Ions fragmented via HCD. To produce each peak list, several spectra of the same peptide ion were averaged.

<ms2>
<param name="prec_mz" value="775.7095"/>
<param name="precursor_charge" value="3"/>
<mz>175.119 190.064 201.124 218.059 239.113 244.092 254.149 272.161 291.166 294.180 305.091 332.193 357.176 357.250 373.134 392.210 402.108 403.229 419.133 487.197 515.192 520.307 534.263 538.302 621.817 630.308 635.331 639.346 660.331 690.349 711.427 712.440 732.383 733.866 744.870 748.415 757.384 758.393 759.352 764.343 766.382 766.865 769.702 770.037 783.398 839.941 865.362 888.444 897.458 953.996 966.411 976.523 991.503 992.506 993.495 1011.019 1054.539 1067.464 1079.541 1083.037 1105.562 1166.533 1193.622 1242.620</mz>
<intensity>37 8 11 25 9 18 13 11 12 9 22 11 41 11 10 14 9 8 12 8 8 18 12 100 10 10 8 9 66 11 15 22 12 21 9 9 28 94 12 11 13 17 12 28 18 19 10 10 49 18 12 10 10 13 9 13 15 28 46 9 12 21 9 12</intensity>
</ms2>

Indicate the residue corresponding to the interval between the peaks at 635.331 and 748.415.
Gap: 113.084 | Match: leucine or isoleucine (L/I) | Residue mass: 113.084

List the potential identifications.
C(cam)GSNIDLVSHHEEVLDKTSGK
Assignment confidence: 0.99

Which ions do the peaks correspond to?
897.458  y16^2
770.037  precursor-NH3^3
218.059  b2
305.091  b3
733.866  y13^2
839.941  y15^2
783.398  y14^2
953.996  y17^2
520.307  y5
1054.539  y19^2
392.210  y4
1011.019  y18^2
1242.620  y11
1105.562  y10
769.702  precursor-H2O^3
291.166  y3
419.133  b4
690.349  y12^2
621.817  y11^2
976.523  y9
888.444  y16-H2O^2
402.108  b4-NH3
748.415  y7
1083.037  y20^2
515.192  b5-NH3
190.064  a2
635.331  y6

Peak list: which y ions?
y3, y4, y5, y6, y7, y9, y10, y11, y12, y13, y14, y15, y16, y17, y18, y19 and y20.

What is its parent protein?
Bifunctional glutathionylspermidine synthetase/amidase (gss, P0AES0), residues 539 to 559.

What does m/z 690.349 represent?
The peak at m/z 690.349 is assigned to y12^2, which represents the last 12 residues (HHEEVLDKTSGK), charge 2+.